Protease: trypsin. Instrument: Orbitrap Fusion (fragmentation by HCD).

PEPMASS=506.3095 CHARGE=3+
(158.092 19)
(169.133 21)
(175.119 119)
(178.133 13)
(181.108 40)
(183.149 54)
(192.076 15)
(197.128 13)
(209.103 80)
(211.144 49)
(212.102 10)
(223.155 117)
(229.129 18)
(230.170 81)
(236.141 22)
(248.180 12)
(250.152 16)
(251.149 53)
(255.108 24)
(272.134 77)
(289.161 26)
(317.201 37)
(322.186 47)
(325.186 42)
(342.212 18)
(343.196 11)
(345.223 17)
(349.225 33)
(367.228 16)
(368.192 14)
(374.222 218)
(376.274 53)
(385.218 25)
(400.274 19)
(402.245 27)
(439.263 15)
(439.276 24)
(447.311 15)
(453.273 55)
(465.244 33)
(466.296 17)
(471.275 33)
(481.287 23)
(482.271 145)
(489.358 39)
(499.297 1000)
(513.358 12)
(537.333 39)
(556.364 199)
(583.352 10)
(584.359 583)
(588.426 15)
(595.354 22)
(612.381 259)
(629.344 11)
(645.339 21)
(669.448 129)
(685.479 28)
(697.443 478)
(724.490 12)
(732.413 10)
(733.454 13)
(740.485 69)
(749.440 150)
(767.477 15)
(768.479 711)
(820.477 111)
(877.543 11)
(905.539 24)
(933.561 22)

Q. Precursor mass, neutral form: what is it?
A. With 1.00728 as the proton mass, (m/z − 1.00728) × 3 = 1515.907 Da.

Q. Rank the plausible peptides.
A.
  (+229.16)-SGPLLAHIPLNR [0.99]

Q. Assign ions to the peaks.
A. 158.09: y1-NH3, 175.12: y1, 181.11: internal-AH-CO, 183.15: internal-PL-CO, 209.10: internal-AH, 211.14: internal-PL, 223.16: internal-HI-CO, 230.17: intact tag, 250.15: y4++, 251.15: internal-HI, 272.13: y2-NH3, 289.16: y2, 317.20: b1, 322.19: internal-LAH, 325.19: internal-PLN, 374.22: b2, 385.22: y3-NH3, 402.25: y3, 453.27: b7++, 471.28: b3, 481.29: y4-H2O, 482.27: y4-NH3, 499.30: y4, 556.36: a4, 584.36: b4, 595.35: y5-NH3, 612.38: y5, 669.45: a5, 697.44: b5, 732.41: y6-NH3, 740.49: a6, 749.44: y6, 768.48: b6, 820.48: y7, 877.54: a7, 905.54: b7, 933.56: y8